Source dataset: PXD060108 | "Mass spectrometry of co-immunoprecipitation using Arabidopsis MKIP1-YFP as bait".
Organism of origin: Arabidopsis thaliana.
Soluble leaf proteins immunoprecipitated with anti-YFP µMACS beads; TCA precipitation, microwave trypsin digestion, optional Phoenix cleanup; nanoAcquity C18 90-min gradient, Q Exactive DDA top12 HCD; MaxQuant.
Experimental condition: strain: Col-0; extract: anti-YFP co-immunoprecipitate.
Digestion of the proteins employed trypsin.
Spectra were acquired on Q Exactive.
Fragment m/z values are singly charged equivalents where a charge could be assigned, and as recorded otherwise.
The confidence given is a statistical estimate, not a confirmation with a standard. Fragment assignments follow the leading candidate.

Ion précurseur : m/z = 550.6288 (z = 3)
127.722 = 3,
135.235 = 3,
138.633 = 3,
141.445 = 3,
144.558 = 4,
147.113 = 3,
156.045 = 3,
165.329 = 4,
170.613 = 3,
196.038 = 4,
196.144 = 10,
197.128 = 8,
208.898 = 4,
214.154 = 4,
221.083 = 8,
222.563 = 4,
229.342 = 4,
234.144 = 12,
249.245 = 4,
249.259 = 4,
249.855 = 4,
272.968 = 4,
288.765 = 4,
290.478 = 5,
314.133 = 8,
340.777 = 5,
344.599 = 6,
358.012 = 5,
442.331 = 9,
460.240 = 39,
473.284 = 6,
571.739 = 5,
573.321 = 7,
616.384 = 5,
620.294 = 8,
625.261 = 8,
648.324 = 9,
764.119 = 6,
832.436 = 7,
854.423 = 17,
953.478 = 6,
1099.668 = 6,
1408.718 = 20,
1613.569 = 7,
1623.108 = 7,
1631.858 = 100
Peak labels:
147.113,y1
214.154,a2
234.144,y2
314.133,internal PES
460.240,y4
573.321,y5
620.294,b5
648.324,y12++
832.436,y8
1408.718,y13
ID: QLIDQVVSTALPESK with a sodium ion in place of a proton (+21.982 Da); the site is not settled [90%]